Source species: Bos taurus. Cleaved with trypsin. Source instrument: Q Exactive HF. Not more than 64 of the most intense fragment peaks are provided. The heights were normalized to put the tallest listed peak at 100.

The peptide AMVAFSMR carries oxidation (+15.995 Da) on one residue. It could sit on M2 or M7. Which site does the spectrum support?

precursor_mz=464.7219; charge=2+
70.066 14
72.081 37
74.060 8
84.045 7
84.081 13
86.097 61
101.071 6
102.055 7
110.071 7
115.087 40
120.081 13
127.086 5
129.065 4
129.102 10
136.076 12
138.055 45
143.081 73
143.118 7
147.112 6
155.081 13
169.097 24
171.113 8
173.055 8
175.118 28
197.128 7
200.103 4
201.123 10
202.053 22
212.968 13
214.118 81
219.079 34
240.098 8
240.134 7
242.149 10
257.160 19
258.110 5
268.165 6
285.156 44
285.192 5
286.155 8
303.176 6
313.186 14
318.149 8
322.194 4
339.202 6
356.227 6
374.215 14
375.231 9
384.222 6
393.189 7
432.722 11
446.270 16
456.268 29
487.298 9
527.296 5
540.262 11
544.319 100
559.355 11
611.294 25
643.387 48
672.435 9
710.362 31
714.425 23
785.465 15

Localized to M2: AM[+15.9949]VAFSMR. Ion evidence (b2 at 219.079, y5 at 611.294 and y6 at 710.362) fits M2, not M7.

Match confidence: very strong, 99%
Interpreted peaks:
175.118 → y1 +R
393.189 → y3 +SM
540.262 → y4 +F
611.294 → y5 +A
710.362 → y6 +V
219.079 → b2 +AM[+15.9949]
318.149 → b3 +V
155.081 → b2-CH4SO
432.722 → parent-CH4SO^2
72.081 → imm(V)
120.081 → imm(F)
Further peaks fit a co-eluting peptide: QEILAVTR (2+), giving y3 375.231, y4 446.270, y5 559.355, y6 672.435